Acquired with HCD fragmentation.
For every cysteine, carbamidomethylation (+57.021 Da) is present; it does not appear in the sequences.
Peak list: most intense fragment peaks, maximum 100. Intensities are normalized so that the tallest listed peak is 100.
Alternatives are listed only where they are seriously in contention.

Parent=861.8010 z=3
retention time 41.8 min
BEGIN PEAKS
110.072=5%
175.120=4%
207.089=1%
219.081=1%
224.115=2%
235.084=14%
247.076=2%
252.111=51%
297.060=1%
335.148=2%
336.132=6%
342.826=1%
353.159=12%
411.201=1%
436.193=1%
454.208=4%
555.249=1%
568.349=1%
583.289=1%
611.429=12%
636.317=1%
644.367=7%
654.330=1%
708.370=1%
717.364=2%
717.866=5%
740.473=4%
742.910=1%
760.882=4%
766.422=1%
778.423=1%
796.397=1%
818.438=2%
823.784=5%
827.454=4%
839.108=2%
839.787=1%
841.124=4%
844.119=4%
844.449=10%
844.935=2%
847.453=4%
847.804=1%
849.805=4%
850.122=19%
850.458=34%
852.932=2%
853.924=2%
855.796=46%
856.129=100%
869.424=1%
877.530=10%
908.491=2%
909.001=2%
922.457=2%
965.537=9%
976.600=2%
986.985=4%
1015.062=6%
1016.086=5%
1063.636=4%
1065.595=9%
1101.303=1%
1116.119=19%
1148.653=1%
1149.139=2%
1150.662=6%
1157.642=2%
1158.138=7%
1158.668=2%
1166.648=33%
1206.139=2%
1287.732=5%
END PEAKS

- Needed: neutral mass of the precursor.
  The neutral mass is 2582.381 Da, from (m/z − 1.00728) × 3.

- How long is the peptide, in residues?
  The peptide is 23 residues long.

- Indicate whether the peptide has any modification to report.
  None.

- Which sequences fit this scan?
  NHTTTVNTINSIHSSVHEPLLIR (prob. 99%)

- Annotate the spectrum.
  110.072 (H immonium) | 175.120 (y1) | 224.115 (a2) | 235.084 (b2-NH3) | 252.111 (b2) | 335.148 (b3-H2O) | 336.132 (b3-NH3) | 353.159 (b3) | 411.201 (internal HSSV) | 436.193 (b4-H2O) | 454.208 (b4) | 583.289 (b11-H2O^2) | 611.429 (y5) | 636.317 (b6-H2O) | 644.367 (y11^2) | 654.330 (b6) | 717.364 (b13^2) | 740.473 (y6) | 760.882 (b14^2) | 823.784 (y22^3) | 844.935 (b16-H2O^2) | 853.924 (b16^2) | 855.796 (precursor-H2O^3) | 856.129 (precursor-NH3^3) | 869.424 (b8) | 877.530 (y7) | 922.457 (b17^2) | 965.537 (y17^2) | 976.600 (y8) | 986.985 (b18^2) | 1015.062 (y18^2) | 1063.636 (y9) | 1065.595 (y19^2) | 1116.119 (y20^2) | 1150.662 (y10) | 1157.642 (y21-H2O^2) | 1158.138 (y21-NH3^2) | 1166.648 (y21^2) | 1287.732 (y11)